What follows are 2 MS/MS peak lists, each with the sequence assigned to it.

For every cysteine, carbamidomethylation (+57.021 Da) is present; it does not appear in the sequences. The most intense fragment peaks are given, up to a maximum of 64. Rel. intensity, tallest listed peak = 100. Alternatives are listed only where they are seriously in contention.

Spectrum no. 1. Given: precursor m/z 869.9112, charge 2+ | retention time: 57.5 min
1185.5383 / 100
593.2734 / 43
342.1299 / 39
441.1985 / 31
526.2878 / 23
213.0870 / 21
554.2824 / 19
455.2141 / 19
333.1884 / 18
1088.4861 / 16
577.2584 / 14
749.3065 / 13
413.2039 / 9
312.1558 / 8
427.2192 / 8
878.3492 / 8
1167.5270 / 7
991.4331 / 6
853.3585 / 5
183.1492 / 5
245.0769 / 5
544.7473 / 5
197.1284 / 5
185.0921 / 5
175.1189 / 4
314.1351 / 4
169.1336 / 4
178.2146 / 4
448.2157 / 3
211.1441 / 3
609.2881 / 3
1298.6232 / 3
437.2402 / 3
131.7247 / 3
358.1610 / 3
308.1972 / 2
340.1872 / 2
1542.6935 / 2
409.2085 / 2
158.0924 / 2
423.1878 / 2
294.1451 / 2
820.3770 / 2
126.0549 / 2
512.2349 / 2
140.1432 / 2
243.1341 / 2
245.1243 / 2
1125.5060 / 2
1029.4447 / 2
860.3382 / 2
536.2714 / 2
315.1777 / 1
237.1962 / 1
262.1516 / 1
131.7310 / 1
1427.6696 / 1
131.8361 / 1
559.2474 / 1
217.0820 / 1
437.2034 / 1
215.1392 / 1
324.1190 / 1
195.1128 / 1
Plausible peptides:
* VPDEIPPLEGDEDASR: 99%
Bonds covered: 14 of 15
Specificity: one end was not made by the enzyme
Stretches of unproven order: G10-D11
What each peak is: 175.1189 = y1, 262.1516 = y2, 333.1884 = y3, 448.2157 = y4, 577.2584 = y5, 749.3065 = y7, 878.3492 = y8, 991.4331 = y9, 1088.4861 = y10, 544.7473 = y10 2+, 1185.5383 = y11, 593.2734 = y11 2+, 1298.6232 = y12, 1427.6696 = y13, 1542.6935 = y14, 820.3770 = y15 2+, 197.1284 = b2, 312.1558 = b3, 441.1985 = b4, 554.2824 = b5, 158.0924 = y1-NH3, 245.1243 = y2-NH3, 315.1777 = y3-H2O, 559.2474 = y5-H2O, 860.3382 = y8-H2O, 1167.5270 = y11-H2O, 294.1451 = b3-H2O, 423.1878 = b4-H2O, 536.2714 = b5-H2O, 169.1336 = a2, 413.2039 = a4, 526.2878 = a5, 183.1492 = int IP-CO, 185.0921 = int PD-CO, 195.1128 = int PP, 211.1441 = int IP, 213.0870 = int PD, 215.1392 = int EI-CO, 217.0820 = int DE-CO, 243.1341 = int EI, 245.0769 = int DE, 308.1972 = int IPP, 324.1190 = int PDE-H2O, 340.1872 = int EIP, 342.1299 = int PDE, 358.1610 = int DEI, 437.2402 = int EIPP, 455.2141 = int PDEI, 512.2349 = int PLEGD, 609.2881 = int PPLEGD

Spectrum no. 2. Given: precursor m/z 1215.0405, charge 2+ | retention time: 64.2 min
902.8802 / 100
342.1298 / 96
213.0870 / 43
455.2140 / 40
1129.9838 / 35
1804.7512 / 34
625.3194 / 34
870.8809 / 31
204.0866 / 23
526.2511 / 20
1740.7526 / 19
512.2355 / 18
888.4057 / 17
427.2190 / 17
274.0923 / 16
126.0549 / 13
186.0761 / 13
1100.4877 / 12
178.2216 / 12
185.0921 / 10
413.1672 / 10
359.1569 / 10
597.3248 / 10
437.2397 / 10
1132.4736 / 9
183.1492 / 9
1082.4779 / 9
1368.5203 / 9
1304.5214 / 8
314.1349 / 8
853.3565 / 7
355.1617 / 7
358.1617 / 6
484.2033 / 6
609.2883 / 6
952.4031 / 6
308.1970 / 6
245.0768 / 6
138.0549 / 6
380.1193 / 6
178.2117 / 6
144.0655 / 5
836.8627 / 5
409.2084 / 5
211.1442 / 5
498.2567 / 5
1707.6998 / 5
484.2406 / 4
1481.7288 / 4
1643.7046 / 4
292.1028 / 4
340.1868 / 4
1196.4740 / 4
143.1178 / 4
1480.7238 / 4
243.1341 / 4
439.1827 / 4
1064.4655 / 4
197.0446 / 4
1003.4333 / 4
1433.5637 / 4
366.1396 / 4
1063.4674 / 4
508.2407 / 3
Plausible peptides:
* AVPDEIPPLEGDEDASRM[Oxidation]EEVD: 90%
Bonds covered: 7 of 21
Specificity: one end was not made by the enzyme
Stretches of unproven order: A1-V2, P3-E5, P8-E10, G11-D12, E13-D14, A15-D22
What each peak is: 952.4031 = y8, 1196.4740 = y10, 1368.5203 = y12, 1707.6998 = y15, 1804.7512 = y16, 902.8802 = y16 2+, 1129.9838 = y20 2+, 512.2355 = b5, 625.3194 = b6, 888.4057 = y8-CH4SO, 1003.4333 = y9-CH4SO, 1132.4736 = y10-CH4SO, 1304.5214 = y12-CH4SO, 1433.5637 = y13-CH4SO, 1643.7046 = y15-CH4SO, 1740.7526 = y16-CH4SO, 870.8809 = y16-CH4SO 2+, 143.1178 = a2, 484.2406 = a5, 597.3248 = a6, 308.1970 = int IPP, 340.1868 = int EIP, 342.1298 = int PDE, 358.1617 = int DEI, 437.2397 = int EIPP, 455.2140 = int PDEI, 609.2883 = int PPLEGD

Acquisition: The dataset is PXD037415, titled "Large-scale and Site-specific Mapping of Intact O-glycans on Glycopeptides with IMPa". Species in the dataset: Homo sapiens and Mus musculus. Method development study using the O-glycoprotease IMPa with solid-phase glycopeptide capture and EThcD fragmentation for site-specific intact O-glycoproteomics. The approach was tested in wild-type and SimpleCell HEK293 cells and applied to mouse brain, with single-shot runs, runs with increased peptide load and runs with a modified MS1 scan range. Enzyme used for proteolysis: trypsin. Tandem mass spectra were obtained on Orbitrap Fusion Lumos by means of HCD fragmentation.